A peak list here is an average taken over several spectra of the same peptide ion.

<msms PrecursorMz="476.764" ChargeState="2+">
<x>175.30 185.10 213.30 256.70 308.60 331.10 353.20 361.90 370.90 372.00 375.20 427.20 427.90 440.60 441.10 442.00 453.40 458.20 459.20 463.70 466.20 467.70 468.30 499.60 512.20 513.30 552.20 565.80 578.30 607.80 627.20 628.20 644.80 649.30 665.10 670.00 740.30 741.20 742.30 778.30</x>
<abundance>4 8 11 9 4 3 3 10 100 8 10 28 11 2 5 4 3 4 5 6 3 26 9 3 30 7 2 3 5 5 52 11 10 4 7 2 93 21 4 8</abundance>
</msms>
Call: VLLDHAER (confidence 0.99)
Mods: none
Formula: C41H69N13O13
Monoisotopic mass: 951.5138 Da
Assignments: 370.90 is y6^2, 740.30 is y6, 627.20 is y5, 512.20 is y4, 427.20 is y7^2, 467.70 is precursor-H2O^2, 741.20 is y6 13C, 213.30 is b2, 628.20 is y5 13C, 375.20 is y3, 256.70 is y4^2, 185.10 is a2, 778.30 is b7, 513.30 is y4 13C, 578.30 is b5, 441.10 is b4, 649.30 is b6

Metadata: Taxonomy: Escherichia coli. Spectra were acquired by CID fragmentation. The fragment scans are low resolution (about ±0.5 m/z).